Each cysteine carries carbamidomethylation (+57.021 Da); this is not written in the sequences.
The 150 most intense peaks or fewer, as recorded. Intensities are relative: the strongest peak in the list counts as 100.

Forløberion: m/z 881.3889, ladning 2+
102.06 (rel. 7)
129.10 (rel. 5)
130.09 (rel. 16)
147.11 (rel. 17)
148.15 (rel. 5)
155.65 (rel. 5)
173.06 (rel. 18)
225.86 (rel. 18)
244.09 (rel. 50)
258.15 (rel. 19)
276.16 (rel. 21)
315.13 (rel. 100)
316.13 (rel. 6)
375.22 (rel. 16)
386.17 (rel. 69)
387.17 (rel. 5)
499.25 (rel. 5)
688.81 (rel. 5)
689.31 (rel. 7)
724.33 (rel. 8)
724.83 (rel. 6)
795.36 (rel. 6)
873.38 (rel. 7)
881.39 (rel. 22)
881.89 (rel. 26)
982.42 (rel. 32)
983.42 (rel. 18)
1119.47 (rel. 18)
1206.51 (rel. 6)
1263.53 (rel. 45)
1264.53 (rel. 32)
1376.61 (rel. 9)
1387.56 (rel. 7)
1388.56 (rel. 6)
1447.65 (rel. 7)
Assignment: (+43.01)-EAAALGSHGSCSSEVEK (0.90)
Explained intensity: 95%
Bond coverage: 11 of 16
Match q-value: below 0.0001
Protein: V-type proton ATPase subunit G 1 (Atp6v1g1, Q9CR51)
Taxon: Mus musculus
Neutral mass: 1760.763 Da
Identified fragments:
mz,ion
102.06,Imm-E
129.10,y1-18
130.09,y1-17
147.11,y1
173.06,b1
244.09,b2
258.15,y2-18
276.16,y2
315.13,b3
316.13,b3 isotope
375.22,y3
386.17,b4
387.17,b4 isotope
499.25,b5
688.81,y13^2+
689.31,y13^2+ isotope
724.33,y14^2+
724.83,y14^2+ isotope
795.36,y16^2+
881.39,p^2+
881.89,p^2+ isotope
982.42,y9
983.42,y9 isotope
1119.47,y10
1206.51,y11
1263.53,y12
1264.53,y12 isotope
1376.61,y13
1387.56,b14
1388.56,b14 isotope
1447.65,y14

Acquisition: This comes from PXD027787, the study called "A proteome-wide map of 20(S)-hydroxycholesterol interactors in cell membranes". Sample origin: Mus musculus. Experimental condition: strain: NIH3T3; material: cell lysate; extract: biotinylated 20(S)-hydroxycholesterol probe pulldown. Protease for the digest: trypsin. Frag. method: HCD.